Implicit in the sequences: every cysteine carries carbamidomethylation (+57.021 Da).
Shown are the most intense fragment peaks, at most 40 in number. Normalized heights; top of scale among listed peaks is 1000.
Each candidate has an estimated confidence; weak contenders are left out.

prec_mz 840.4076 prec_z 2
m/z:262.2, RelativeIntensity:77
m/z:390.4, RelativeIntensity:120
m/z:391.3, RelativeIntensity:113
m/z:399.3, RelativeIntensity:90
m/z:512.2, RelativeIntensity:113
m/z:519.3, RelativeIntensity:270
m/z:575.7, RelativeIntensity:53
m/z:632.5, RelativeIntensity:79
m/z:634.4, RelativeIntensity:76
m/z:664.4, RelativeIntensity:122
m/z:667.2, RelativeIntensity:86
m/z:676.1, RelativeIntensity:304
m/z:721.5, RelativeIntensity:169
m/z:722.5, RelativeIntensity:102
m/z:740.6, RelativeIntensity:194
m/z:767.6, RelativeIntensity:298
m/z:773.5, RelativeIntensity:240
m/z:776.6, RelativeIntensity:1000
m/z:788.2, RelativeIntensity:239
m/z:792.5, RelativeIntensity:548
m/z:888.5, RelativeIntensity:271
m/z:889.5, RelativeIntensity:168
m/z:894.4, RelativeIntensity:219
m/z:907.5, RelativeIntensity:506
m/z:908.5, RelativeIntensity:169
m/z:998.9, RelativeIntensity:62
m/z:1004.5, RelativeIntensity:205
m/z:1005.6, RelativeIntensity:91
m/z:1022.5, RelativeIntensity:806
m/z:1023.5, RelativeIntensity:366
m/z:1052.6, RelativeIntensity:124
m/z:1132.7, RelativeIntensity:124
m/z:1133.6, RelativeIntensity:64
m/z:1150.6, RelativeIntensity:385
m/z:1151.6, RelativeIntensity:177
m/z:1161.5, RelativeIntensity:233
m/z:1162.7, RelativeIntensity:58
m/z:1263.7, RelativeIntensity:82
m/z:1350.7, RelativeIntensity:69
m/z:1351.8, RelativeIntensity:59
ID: SLESLKDDASDESRK
Conf.: confident
Mods: none
Monoisotopic mass: 1678.8010 Da
Mass error: -0.2 ppm
Intensity explained: 76%
Backbone bonds with an ion: 12 of 14
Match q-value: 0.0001
Assigned peaks:
390.4,y3
519.3,y4
634.4,y5
721.5,y6
792.5,y7
907.5,y8
1022.5,y9
1150.6,y10
575.7,y10^2
1263.7,y11
632.5,y11^2
1350.7,y12
676.1,y12^2
740.6,y13^2
773.5,b7
888.5,b8
1161.5,b11
767.6,b14^2
1004.5,y9-H2O
1132.7,y10-H2O
667.2,y12-H2O^2
788.2,y14-H2O^2
399.3,b4-H2O
722.5,y6 isotope
908.5,y8 isotope
1005.6,y9-H2O isotope
1023.5,y9 isotope
1151.6,y10 isotope
1162.7,b11 isotope
1351.8,y12 isotope

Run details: Cleaved with trypsin. Data were collected on LTQ Orbitrap Velos. Expect fragment mass errors of up to 0.5 m/z.